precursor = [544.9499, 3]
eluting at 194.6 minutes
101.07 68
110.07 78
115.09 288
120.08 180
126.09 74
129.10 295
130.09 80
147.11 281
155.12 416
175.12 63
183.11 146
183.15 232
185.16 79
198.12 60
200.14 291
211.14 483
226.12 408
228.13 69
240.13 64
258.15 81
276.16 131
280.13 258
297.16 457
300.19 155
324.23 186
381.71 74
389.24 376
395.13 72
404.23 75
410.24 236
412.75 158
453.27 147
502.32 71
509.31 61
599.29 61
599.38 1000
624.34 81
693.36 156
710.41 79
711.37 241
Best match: S[Phospho]LNLVDSPQPLLEK
Conf.: 0.90
Modified residues: phosphorylation on S1
Elemental formula: C69H118N17O26P
Theoretical neutral mass: 1631.8172 Da
Precursor error: +6.6 ppm
Bonds covered: 7 of 13
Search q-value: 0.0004
Measured neutral mass: 1631.828 Da
Order not fixed by the main ion series: S1-N3, L4-S7, P8-Q9
Identified fragments: y1+ = 147.11, y2+ = 276.16, y3+ = 389.24, y4+ = 502.32, y5+ = 599.38, y5++ = 300.19, y7++ = 412.75, b3+ = 395.13, y1-H2O+ = 129.10, y1-NH3+ = 130.09, y2-H2O+ = 258.15, y6-NH3+ = 710.41, y7-NH3++ = 404.23, b2-H3PO4+ = 183.11, b3-H3PO4+ = 297.16, b4-H3PO4+ = 410.24, b5-H3PO4+ = 509.31, b6-H3PO4+ = 624.34, b7-H3PO4+ = 711.37, internal PL-CO = 183.15, internal PQ-CO = 198.12, internal LN-CO = 200.14, internal PL = 211.14, internal PQ = 226.12, internal LN = 228.13, internal PLL = 324.23, internal PLLE = 453.27, Q immonium = 101.07

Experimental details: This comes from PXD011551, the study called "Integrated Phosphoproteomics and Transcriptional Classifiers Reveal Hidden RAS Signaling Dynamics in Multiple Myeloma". organism=Homo sapiens. Sample details: health: multiple myeloma; strain: AMO-1; extract: phosphopeptide enrichment (Fe3+-IMAC). The protease used was trypsin. Precursors were fragmented using HCD; instrument: Q Exactive Plus.